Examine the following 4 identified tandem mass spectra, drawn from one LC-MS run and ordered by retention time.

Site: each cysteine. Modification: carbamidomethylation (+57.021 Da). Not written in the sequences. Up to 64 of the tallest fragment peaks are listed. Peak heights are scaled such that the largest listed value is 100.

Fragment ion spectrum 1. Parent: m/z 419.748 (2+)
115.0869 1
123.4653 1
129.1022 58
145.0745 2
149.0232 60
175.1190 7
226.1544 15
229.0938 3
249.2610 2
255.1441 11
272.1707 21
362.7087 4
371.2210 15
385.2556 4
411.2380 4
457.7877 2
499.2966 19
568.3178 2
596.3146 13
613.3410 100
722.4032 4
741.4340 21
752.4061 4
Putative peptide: PKNNIPR (firm, 99%)
Modifications: none
Monoisotopic mass: 837.4821 Da
Matched intensity: 63%
Source protein: Host cell factor 1 (HCFC1, P51610)
Annotation: 175.1190 = y(1); 226.1544 = b(2); 229.0938 = NN internal; 255.1441 = y(2)-NH3; 272.1707 = y(2); 362.7087 = y(6)-NH3²⁺; 371.2210 = y(6)²⁺; 385.2556 = y(3); 411.2380 = precursor-NH3²⁺; 499.2966 = y(4); 596.3146 = y(5)-NH3; 613.3410 = y(5); 741.4340 = y(6)

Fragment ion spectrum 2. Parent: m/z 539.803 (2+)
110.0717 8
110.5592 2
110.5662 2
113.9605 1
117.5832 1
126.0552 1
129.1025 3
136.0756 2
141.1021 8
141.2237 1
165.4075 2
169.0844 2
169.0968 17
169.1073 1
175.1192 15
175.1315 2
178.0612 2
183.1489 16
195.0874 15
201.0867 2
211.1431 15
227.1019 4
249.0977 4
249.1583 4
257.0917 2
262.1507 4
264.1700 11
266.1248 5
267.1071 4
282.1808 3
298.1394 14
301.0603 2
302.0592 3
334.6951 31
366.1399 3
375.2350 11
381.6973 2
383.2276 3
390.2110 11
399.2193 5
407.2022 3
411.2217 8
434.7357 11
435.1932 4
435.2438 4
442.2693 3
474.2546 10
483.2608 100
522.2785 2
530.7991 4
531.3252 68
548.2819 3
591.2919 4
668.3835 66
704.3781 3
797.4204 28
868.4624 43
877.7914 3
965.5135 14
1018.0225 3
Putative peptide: LPAEHGVLSR (firm, 99%)
Modifications: none
Monoisotopic mass: 1077.5931 Da
Matched intensity: 89%
Source protein: Cyclic AMP-responsive element-binding protein 3 (CREB3, O43889)
Annotation: 110.0717 = imm. H; 141.1021 = PA-CO internal; 169.0968 = PA internal; 175.1192 = y(1); 183.1489 = a(2); 195.0874 = HG internal; 201.0867 = AE internal; 211.1431 = b(2); 249.0977 = EH-H2O internal; 262.1507 = y(2); 264.1700 = b(3)-H2O; 267.1071 = EH internal; 282.1808 = b(3); 298.1394 = PAE internal; 334.6951 = y(6)²⁺; 375.2350 = y(3); 383.2276 = a(4); 390.2110 = y(7)-H2O²⁺; 399.2193 = y(7)²⁺; 411.2217 = b(4); 434.7357 = y(8)²⁺; 474.2546 = y(9)-H2O²⁺; 483.2608 = y(9)²⁺; 530.7991 = precursor-H2O²⁺; 531.3252 = y(5); 548.2819 = b(5); 591.2919 = PAEHGV internal; 668.3835 = y(6); 704.3781 = b(7); 797.4204 = y(7); 868.4624 = y(8); 965.5135 = y(9)

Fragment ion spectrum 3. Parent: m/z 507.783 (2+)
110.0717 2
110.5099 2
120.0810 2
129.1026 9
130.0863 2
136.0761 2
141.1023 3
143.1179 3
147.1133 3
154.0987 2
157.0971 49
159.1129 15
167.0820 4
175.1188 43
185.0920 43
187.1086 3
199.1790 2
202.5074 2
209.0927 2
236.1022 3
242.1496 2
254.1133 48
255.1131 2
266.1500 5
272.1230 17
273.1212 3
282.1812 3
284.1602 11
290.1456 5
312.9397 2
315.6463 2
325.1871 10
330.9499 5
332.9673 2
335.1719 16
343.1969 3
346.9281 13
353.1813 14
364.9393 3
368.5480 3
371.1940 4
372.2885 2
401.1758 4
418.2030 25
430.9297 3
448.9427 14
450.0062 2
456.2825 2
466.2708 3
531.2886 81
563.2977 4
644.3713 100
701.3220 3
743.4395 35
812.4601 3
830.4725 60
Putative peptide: SPSVILQDR (firm, 99%)
Modifications: none
Monoisotopic mass: 1013.5506 Da
Matched intensity: 81%
Source protein: Cyclic AMP-responsive element-binding protein 3 (CREB3, O43889)
Annotation: 157.0971 = a(2); 159.1129 = SV-CO internal; 167.0820 = b(2)-H2O; 175.1188 = y(1); 185.0920 = b(2); 187.1086 = SV internal; 242.1496 = LQ internal; 254.1133 = b(3)-H2O; 266.1500 = y(4)²⁺; 272.1230 = b(3); 273.1212 = y(2)-NH3; 284.1602 = PSV internal; 290.1456 = y(2); 343.1969 = a(4); 353.1813 = b(4)-H2O; 371.1940 = b(4); 401.1758 = y(3)-NH3; 418.2030 = y(3); 466.2708 = b(5)-H2O; 531.2886 = y(4); 644.3713 = y(5); 743.4395 = y(6); 812.4601 = y(7)-H2O; 830.4725 = y(7)

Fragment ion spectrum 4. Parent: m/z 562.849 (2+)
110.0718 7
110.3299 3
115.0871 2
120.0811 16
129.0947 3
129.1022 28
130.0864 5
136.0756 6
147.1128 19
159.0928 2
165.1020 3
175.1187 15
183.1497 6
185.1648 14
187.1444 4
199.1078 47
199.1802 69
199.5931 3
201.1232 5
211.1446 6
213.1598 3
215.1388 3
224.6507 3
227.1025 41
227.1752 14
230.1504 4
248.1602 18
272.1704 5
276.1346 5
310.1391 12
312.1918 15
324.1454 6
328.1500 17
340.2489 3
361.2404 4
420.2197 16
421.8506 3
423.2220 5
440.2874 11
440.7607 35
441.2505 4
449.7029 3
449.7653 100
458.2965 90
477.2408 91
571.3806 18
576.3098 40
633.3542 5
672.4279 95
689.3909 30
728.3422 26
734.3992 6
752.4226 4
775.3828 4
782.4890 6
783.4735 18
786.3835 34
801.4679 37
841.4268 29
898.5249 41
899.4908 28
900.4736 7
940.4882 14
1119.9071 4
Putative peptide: ILPETLPLTK (firm, 99%)
Modifications: none
Monoisotopic mass: 1123.6853 Da
Matched intensity: 61%
Source protein: Cyclic AMP-responsive element-binding protein 3 (CREB3, O43889)
Annotation: 129.1022 = y(1)-H2O; 130.0864 = y(1)-NH3; 147.1128 = y(1); 183.1497 = LP-CO internal; 187.1444 = TL-CO internal; 199.1078 = PE-CO internal; 199.1802 = a(2); 211.1446 = LP internal; 215.1388 = TL internal; 227.1025 = PE internal; 227.1752 = b(2); 230.1504 = y(2)-H2O; 248.1602 = y(2); 310.1391 = PET-H2O internal; 312.1918 = TLP internal; 328.1500 = PET internal; 361.2404 = y(3); 440.2874 = y(4)-H2O; 440.7607 = y(8)-H2O²⁺; 441.2505 = y(8)-NH3²⁺; 449.7653 = y(8)²⁺; 458.2965 = y(4); 571.3806 = y(5); 672.4279 = y(6); 801.4679 = y(7); 898.5249 = y(8)

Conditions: Organism of origin: Homo sapiens. Ions fragmented via HCD.